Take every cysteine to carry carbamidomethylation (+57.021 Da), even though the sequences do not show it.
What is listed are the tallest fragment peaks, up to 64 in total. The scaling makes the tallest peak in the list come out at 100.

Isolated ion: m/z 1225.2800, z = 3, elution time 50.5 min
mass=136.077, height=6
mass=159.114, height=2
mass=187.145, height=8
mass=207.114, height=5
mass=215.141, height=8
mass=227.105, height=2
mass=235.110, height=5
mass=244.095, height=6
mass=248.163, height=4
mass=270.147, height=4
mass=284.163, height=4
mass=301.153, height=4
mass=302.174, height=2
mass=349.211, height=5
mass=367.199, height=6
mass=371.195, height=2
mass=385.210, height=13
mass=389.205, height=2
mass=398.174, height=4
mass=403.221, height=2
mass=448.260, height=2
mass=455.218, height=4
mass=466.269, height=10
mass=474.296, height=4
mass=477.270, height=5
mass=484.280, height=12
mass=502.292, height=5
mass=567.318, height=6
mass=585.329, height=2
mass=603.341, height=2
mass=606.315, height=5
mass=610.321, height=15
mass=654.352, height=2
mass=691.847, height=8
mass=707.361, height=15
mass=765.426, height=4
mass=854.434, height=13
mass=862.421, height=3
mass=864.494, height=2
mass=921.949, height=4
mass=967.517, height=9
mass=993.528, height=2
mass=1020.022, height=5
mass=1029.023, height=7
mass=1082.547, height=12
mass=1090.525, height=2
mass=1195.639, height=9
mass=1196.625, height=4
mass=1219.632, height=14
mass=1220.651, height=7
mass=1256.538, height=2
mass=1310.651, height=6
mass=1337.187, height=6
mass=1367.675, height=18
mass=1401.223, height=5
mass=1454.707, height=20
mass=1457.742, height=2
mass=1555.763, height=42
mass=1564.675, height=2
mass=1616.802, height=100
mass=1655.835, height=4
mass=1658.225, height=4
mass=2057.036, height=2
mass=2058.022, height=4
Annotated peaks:
248.163 → y2
270.147 → b3
284.163 → int TLS-18
302.174 → int TLS
349.211 → y3
389.205 → int STVT
403.221 → int TLST
477.270 → y4
606.315 → y5
707.361 → y6
854.434 → y7
921.949 → y17^2+
967.517 → y8
1020.022 → y19-18^2+
1029.023 → y19^2+
1082.547 → y9
1195.639 → y10
1219.632 → y24^2+
1310.651 → y11
1367.675 → y12
1454.707 → y13
1457.742 → b16-18
1555.763 → y14
2057.036 → y19
2058.022 → y19 isotope
Best candidate: PATVMPPAQ(deam)GTPSAPAAATLSTVTSGDLDLFTEQTTK (confidence 55%); alternatively PATVMPPAQGTPSAPAAATLSTVTSGDLDLFTEQTTK via the M+1 peak (confidence 30%); alternatively other (confidence 15%)
The extra dalton could be deamidation or an isotope peak.
Taxon: Homo sapiens | Observed mass: 3672.818 Da

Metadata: The biological source of the sample is Homo sapiens. The technique used to fragment the peptides was HCD.